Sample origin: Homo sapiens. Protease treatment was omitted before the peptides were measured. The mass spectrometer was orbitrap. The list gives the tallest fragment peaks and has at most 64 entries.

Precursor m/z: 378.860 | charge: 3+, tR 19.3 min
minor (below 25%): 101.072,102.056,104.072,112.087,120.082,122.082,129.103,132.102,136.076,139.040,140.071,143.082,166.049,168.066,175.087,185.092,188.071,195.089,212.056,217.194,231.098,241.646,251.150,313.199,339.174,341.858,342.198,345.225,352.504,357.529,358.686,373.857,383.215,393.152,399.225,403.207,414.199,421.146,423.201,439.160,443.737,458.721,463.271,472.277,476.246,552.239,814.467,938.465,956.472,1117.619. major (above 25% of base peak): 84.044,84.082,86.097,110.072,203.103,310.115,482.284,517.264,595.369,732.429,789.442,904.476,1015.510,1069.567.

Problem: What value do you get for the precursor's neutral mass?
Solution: Applying (m/z − 1.00728) × 3 yields 1133.558 Da.

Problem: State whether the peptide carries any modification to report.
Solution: No.

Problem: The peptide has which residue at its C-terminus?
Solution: Valine (V)

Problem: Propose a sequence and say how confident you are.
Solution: TEDGHLHRAV (prob. 0.99)

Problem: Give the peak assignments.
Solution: imm(E-H2O) at 84.04, imm(L/I) at 86.10, imm(E) at 102.06, imm(H) at 110.07, imm(R-NH3) at 112.09, internal GH at 195.09, a2 at 203.10, b2 at 231.10, y4²⁺ at 241.65, internal HL at 251.15, internal DGH at 310.12, y3 at 345.23, internal DGHL at 423.20, internal EDGH at 439.16, y8-H2O²⁺ at 443.74, y4 at 482.28, y9²⁺ at 517.26, y5 at 595.37, y6 at 732.43, y7 at 789.44, y8 at 904.48, y9-H2O at 1015.51

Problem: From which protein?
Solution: Semaphorin-4F (SEMA4F, O95754), residues 457 to 466.

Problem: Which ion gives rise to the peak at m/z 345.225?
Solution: m/z 345.225 represents y3, namely the last 3 residues (RAV), charge 1+.

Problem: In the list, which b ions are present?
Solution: b2.

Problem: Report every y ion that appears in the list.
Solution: y3, y4, y5, y6, y7, y8 and y9.